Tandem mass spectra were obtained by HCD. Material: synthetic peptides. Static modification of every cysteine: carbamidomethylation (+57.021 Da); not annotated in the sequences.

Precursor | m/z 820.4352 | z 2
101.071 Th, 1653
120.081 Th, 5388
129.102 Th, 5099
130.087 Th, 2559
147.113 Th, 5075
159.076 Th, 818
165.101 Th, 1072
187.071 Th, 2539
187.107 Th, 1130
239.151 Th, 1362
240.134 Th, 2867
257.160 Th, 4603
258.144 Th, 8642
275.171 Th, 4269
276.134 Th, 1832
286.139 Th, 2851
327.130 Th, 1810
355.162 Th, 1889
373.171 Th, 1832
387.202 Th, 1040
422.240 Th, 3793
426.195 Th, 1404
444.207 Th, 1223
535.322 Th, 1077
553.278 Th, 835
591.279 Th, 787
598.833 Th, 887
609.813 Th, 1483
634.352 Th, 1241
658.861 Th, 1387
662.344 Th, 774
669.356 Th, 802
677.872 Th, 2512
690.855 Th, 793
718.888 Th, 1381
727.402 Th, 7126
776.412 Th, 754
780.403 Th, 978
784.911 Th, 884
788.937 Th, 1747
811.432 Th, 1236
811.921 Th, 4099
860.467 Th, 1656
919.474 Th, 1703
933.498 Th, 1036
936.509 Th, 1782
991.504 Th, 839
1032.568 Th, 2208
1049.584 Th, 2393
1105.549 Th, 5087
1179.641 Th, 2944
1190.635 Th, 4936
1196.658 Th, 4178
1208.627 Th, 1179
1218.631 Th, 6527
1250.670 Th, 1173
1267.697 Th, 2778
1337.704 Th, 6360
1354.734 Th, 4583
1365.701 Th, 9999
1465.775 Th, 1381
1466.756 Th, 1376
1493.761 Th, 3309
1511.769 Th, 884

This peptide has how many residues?
Number of residues: 14.

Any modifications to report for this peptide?
Modifications to report: none.

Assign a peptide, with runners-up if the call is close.
ADVSAFLRMNLFQK
Certainty: 0.99
Runners-up: none close

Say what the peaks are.
1365.701	b12
258.144	a3
727.402	y12++
1218.631	b11
1337.704	y11-NH3
120.081	imm(F)
129.102	y1-H2O
1105.549	b10
147.113	y1
1190.635	a11
257.160	y2-H2O
1354.734	y11
275.171	y2
1196.658	y9
811.921	prec-NH3++
422.240	y3
1493.761	b13
1179.641	y9-NH3
286.139	b3
1267.697	y10
130.087	y1-NH3
187.071	b2
677.872	y11++
1049.584	y8
1032.568	y8-NH3
355.162	b4-H2O
276.134	internal FQ
373.171	b4
936.509	y7
919.474	y7-NH3
860.467	b8
101.071	imm(Q)
609.813	b11++
426.195	b5-H2O
718.888	y12-NH3++
634.352	y10++
811.432	prec-H2O++
444.207	b5
1250.670	y10-NH3
187.107	internal VS
535.322	y4
780.403	y6
598.833	y9++
784.911	y13++
991.504	b9
553.278	b10++
159.076	a2
669.356	y11-NH3++
591.279	b6
776.412	y13-NH3++

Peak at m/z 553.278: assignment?
The ion at m/z 553.278 is b10++, corresponding to the first 10 residues (ADVSAFLRMN), charge 2+.

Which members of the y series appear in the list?
y1, y2, y3, y4, y6, y7, y8, y9, y10, y11, y12 and y13.

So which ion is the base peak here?
What appears at m/z 1365.701 is b12, namely the first 12 residues (ADVSAFLRMNLF), charge 1+.

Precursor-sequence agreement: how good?
The expected m/z is 820.4349, making the error +0.4 ppm.